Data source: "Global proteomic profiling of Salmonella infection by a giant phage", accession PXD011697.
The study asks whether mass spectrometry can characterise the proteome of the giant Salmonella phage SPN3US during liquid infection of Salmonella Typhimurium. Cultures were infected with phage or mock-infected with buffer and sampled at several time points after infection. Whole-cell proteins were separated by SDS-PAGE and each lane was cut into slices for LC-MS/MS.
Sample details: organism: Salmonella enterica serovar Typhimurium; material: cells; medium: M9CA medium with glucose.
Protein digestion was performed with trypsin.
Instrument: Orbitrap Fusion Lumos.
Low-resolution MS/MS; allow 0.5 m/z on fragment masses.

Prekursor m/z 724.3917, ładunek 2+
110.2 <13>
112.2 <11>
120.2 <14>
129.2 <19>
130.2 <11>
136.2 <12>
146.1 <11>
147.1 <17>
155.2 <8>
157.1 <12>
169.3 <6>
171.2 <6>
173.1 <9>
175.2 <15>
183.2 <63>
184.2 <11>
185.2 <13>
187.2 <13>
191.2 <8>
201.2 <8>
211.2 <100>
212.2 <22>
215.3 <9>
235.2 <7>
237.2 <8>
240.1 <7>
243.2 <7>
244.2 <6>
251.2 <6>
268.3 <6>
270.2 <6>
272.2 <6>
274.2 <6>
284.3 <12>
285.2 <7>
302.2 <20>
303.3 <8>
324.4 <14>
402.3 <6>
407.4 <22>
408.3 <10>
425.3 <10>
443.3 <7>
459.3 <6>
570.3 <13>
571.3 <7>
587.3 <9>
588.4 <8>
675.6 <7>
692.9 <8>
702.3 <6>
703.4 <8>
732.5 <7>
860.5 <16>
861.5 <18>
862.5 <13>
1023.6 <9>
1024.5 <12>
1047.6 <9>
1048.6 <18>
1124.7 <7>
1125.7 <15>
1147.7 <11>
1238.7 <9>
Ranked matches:
- [Delta:H(2)C(2)]-LAITYSADQQALK [very likely, 85%]
Modified residues: an acetaldehyde adduct on the N-terminus
Theoretical neutral mass: 1446.7718 Da
Precursor mass error: -2.1 ppm
Cleavages seen: 9 of 12
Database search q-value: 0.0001
Peak annotations:
110.2 <13> <?>
112.2 <11> <a1+>
120.2 <14> <?>
129.2 <19> <y1-H2O+>
130.2 <11> <?>
136.2 <12> <imm Y>
146.1 <11> <?>
147.1 <17> <y1+>
155.2 <8> <?>
157.1 <12> <?>
169.3 <6> <?>
171.2 <6> <?>
173.1 <9> <?>
175.2 <15> <?>
183.2 <63> <a2+>
184.2 <11> <?>
185.2 <13> <?>
187.2 <13> <?>
191.2 <8> <?>
201.2 <8> <?>
211.2 <100> <b2+>
212.2 <22> <?>
215.3 <9> <?>
235.2 <7> <?>
237.2 <8> <?>
240.1 <7> <?>
243.2 <7> <y2-NH3+>
244.2 <6> <?>
251.2 <6> <?>
268.3 <6> <?>
270.2 <6> <?>
272.2 <6> <?>
274.2 <6> <?>
284.3 <12> <?>
285.2 <7> <?>
302.2 <20> <?>
303.3 <8> <?>
324.4 <14> <b3+>
402.3 <6> <?>
407.4 <22> <b4-H2O+>
408.3 <10> <?>
425.3 <10> <b4+>
443.3 <7> <?>
459.3 <6> <y4+>
570.3 <13> <b5-H2O+ or y5-NH3+>
571.3 <7> <?>
587.3 <9> <y5+>
588.4 <8> <?>
675.6 <7> <b6+>
692.9 <8> <?>
702.3 <6> <y6+>
703.4 <8> <?>
732.5 <7> <?>
860.5 <16> <y8+>
861.5 <18> <b8+>
862.5 <13> <?>
1023.6 <9> <y9+>
1024.5 <12> <?>
1047.6 <9> <?>
1048.6 <18> <?>
1124.7 <7> <y10+>
1125.7 <15> <?>
1147.7 <11> <?>
1238.7 <9> <?>